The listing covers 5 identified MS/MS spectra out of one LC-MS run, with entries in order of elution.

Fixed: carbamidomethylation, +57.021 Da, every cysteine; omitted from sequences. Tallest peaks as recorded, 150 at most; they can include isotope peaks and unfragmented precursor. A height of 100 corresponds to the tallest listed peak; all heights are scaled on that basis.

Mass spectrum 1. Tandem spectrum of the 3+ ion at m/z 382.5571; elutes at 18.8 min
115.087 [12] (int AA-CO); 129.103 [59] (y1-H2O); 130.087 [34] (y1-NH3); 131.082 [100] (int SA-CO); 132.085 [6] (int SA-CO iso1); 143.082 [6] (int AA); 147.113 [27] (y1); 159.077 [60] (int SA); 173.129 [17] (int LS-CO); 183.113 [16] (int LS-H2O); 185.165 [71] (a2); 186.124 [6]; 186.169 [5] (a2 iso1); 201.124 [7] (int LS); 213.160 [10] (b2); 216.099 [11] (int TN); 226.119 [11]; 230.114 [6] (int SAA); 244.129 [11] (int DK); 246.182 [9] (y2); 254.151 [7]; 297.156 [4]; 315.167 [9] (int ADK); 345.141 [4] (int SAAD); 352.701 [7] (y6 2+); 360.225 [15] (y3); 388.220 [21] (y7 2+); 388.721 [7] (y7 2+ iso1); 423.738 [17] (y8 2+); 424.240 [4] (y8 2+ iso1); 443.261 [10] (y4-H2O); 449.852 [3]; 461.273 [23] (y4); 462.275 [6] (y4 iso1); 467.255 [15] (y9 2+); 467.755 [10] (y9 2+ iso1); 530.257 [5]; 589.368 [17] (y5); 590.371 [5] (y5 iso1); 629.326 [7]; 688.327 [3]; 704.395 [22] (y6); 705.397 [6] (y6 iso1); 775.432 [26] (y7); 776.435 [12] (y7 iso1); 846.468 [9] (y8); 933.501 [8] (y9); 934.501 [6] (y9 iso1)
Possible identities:
* VLSAADKTNVK (firm, 99%)

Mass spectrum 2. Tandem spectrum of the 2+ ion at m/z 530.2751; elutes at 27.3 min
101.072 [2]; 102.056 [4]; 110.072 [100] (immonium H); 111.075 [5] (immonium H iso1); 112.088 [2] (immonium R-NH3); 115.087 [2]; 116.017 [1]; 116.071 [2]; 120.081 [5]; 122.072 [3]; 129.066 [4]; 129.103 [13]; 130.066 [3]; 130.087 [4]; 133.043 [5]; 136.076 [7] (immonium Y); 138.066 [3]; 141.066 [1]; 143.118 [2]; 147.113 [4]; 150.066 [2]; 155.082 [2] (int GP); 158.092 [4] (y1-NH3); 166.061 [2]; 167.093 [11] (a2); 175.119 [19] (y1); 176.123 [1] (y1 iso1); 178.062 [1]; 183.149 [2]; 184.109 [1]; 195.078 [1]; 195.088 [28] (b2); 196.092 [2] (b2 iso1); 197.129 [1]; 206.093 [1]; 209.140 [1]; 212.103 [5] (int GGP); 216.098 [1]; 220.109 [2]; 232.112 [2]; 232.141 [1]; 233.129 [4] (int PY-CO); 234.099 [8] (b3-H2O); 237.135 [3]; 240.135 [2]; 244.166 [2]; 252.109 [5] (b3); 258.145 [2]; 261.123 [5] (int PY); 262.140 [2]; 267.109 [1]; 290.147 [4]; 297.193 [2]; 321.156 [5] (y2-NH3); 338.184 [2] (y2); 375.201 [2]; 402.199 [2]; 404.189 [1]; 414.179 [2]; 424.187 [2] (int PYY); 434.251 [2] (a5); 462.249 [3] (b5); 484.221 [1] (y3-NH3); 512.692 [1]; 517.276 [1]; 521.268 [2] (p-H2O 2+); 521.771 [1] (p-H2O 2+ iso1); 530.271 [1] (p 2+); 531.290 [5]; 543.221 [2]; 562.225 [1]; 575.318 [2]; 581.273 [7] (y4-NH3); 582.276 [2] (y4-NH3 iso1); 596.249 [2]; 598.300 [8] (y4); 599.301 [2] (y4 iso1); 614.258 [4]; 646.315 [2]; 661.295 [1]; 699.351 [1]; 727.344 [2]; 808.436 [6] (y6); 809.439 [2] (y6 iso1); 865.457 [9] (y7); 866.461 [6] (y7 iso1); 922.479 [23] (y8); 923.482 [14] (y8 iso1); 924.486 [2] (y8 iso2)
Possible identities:
* HGGPLPYYR (firm, 99%)

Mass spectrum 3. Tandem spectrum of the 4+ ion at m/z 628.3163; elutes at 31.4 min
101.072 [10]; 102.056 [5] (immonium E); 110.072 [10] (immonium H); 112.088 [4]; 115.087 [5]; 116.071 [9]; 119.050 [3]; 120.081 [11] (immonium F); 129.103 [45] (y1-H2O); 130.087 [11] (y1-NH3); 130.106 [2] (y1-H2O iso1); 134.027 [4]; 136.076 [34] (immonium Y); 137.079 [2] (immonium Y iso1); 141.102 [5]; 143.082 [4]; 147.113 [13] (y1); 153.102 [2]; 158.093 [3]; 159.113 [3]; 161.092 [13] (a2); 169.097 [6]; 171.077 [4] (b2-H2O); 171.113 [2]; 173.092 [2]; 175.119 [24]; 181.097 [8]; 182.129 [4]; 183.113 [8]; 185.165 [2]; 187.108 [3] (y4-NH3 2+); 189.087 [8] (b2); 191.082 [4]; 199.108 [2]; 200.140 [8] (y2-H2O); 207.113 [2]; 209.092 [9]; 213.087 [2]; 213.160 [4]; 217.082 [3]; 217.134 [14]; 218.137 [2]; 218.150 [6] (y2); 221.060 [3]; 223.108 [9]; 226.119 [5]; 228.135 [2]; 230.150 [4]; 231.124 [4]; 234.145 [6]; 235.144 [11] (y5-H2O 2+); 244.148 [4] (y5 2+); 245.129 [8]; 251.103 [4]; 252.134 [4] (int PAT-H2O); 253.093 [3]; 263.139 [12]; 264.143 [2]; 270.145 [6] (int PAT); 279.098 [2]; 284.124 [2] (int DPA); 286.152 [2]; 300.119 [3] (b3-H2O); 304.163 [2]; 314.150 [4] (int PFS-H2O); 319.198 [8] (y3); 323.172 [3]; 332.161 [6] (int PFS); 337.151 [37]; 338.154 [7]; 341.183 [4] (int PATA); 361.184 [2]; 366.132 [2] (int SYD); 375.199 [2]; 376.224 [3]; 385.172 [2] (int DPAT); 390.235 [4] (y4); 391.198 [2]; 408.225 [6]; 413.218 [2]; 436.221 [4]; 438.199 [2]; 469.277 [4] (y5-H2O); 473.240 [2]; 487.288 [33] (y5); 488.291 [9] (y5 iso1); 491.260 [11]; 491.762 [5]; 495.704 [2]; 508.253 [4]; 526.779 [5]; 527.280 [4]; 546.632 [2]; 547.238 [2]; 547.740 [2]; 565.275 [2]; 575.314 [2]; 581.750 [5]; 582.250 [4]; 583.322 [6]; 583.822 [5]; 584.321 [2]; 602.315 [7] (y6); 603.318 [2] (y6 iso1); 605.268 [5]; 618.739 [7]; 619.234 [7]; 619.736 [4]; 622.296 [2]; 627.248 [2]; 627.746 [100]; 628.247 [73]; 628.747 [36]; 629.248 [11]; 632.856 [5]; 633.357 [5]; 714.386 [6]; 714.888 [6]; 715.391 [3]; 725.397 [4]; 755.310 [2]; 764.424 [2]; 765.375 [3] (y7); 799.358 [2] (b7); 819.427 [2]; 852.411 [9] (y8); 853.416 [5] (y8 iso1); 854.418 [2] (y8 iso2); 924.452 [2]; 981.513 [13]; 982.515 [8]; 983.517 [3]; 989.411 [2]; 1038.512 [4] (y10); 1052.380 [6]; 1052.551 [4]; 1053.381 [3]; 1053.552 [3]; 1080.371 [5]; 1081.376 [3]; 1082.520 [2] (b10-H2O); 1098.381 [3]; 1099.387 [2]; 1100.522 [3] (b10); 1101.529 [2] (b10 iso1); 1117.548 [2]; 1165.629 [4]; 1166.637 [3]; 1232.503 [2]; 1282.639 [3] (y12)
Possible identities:
* TSETKHDTSLKPFSVSYDPATAK (firm, 99%)

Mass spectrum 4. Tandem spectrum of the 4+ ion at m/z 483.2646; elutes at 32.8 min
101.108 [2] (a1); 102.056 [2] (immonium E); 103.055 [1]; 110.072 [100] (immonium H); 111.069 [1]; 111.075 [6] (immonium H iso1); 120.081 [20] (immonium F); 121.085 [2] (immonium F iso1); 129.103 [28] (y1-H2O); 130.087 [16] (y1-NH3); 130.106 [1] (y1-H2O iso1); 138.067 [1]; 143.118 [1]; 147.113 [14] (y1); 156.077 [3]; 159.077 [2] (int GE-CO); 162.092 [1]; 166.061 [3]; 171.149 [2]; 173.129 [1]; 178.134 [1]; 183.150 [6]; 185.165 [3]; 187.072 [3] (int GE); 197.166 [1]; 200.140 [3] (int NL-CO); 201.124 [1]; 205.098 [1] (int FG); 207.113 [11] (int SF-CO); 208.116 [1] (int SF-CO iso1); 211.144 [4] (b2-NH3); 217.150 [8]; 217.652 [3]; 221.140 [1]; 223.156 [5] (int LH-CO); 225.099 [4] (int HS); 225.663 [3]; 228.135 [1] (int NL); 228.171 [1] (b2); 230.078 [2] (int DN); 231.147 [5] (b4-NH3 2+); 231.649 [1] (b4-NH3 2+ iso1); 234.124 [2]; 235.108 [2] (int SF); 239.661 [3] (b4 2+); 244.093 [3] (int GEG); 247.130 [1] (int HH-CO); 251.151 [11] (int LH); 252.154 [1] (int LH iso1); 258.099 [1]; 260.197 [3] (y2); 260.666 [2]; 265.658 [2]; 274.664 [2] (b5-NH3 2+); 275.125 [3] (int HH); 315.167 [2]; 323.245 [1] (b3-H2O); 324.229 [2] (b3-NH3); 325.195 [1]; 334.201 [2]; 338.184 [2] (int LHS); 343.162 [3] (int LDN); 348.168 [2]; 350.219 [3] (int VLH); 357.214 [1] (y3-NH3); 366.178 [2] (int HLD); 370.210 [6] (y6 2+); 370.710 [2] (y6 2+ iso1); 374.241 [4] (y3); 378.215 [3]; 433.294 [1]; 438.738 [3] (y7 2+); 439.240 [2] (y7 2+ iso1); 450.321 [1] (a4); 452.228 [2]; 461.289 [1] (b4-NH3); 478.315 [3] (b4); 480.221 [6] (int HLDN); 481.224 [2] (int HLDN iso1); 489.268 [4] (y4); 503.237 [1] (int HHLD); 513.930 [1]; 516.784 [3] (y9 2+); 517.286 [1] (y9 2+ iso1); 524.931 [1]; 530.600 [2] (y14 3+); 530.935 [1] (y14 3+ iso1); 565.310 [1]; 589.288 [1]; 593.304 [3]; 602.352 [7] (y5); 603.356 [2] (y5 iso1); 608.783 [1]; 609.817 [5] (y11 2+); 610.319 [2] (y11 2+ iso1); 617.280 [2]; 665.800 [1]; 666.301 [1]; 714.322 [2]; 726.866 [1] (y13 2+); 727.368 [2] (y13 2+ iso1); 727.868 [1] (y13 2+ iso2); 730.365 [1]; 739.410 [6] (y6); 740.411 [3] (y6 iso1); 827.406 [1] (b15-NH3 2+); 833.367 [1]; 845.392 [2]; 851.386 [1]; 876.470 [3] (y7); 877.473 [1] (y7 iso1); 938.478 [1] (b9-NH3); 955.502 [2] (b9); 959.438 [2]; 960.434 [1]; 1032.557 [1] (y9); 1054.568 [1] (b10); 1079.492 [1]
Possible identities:
* KVLHSFGEGVHHLDNLK (firm, 99%)

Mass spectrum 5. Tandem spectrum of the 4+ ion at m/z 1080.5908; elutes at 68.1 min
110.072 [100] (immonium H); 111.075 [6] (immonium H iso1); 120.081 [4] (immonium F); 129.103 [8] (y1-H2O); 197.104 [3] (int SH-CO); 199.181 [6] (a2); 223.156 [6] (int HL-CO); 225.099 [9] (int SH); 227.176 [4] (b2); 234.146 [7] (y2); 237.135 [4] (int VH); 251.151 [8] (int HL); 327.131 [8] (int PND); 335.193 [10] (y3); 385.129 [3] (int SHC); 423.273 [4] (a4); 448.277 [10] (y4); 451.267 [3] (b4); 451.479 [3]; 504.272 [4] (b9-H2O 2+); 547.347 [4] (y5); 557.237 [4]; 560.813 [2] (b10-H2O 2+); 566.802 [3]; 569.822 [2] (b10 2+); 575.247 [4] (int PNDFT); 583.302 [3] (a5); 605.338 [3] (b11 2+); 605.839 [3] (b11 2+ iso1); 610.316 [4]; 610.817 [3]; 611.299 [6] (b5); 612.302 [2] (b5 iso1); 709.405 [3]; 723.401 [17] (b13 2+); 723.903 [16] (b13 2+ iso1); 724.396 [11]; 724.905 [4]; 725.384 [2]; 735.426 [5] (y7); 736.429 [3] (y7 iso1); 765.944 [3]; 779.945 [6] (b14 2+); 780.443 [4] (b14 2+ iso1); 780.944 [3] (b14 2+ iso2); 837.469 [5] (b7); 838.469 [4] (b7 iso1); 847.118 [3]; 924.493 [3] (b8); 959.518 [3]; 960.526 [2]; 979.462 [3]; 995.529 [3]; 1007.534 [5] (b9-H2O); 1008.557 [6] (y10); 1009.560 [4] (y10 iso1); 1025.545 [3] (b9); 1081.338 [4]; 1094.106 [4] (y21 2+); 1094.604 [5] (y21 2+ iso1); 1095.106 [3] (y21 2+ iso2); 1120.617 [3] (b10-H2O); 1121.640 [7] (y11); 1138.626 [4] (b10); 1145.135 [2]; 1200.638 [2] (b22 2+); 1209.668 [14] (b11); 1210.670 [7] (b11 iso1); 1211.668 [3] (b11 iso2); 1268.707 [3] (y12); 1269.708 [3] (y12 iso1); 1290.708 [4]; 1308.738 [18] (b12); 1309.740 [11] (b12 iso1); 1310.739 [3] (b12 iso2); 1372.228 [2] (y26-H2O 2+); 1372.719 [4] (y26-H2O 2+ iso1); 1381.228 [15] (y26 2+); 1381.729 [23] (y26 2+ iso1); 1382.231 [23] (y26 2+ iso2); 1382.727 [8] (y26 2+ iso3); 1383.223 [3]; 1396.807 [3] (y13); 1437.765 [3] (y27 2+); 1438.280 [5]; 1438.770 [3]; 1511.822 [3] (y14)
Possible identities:
* LLSHCLLSTLAVHLPNDFTPAVHASLDKFLSSVSTVLTSK (firm, 99%)

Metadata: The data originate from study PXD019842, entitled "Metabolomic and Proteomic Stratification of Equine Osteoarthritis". This one is from Equus caballus. Enzyme used for proteolysis: trypsin. These spectra were measured on Q Exactive.